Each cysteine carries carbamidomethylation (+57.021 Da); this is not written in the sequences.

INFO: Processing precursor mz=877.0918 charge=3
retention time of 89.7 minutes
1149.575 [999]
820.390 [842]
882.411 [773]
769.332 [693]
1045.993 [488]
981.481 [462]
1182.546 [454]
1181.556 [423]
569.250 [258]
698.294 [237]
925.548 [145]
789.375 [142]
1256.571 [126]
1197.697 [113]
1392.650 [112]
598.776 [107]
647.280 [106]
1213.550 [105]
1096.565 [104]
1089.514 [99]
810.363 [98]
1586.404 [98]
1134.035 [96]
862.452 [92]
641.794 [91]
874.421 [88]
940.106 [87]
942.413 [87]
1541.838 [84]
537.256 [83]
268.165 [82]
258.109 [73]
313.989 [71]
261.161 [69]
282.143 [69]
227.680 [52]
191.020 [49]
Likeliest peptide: LGPPSSPSAADKEENPAVLAESCFR (90%)
Mods: only the fixed ones
Error: +1.7 ppm
Explained intensity: 72%
Bonds covered: 12 of 24
Source protein: Protein EFR3 homolog A (Efr3a, Q8BG67)
Protein positions: 215-239
Taxon: Mus musculus
Precursor neutral mass: 2628.254 Da
Assignments:
1149.575 [999] = y10
820.390 [842] = y23+++
882.411 [773] = y7
769.332 [693] = y6
1045.993 [488] = y19++
981.481 [462] = y8
1182.546 [454] = unassigned
1181.556 [423] = y22++
569.250 [258] = y4
698.294 [237] = y5
925.548 [145] = unassigned
789.375 [142] = b16++
1256.571 [126] = unassigned
1197.697 [113] = unassigned
1392.650 [112] = y12
598.776 [107] = unassigned
647.280 [106] = unassigned
1213.550 [105] = unassigned
1096.565 [104] = unassigned
1089.514 [99] = y20++
810.363 [98] = unassigned
1586.404 [98] = unassigned
1134.035 [96] = unassigned
862.452 [92] = unassigned
641.794 [91] = unassigned
874.421 [88] = b18++
940.106 [87] = unassigned
942.413 [87] = unassigned
1541.838 [84] = unassigned
537.256 [83] = unassigned
268.165 [82] = b3
258.109 [73] = internal AAD
313.989 [71] = unassigned
261.161 [69] = unassigned
282.143 [69] = internal PPS
227.680 [52] = unassigned
191.020 [49] = unassigned

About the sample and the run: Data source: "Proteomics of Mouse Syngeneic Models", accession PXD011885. The biological material was derived from Mus musculus. Recorded for this sample: strain: 4T1; tumor type: breast cancer; extract: membrane-enriched fraction. The protease here was trypsin. MS/MS on Q Exactive, fragmentation by HCD.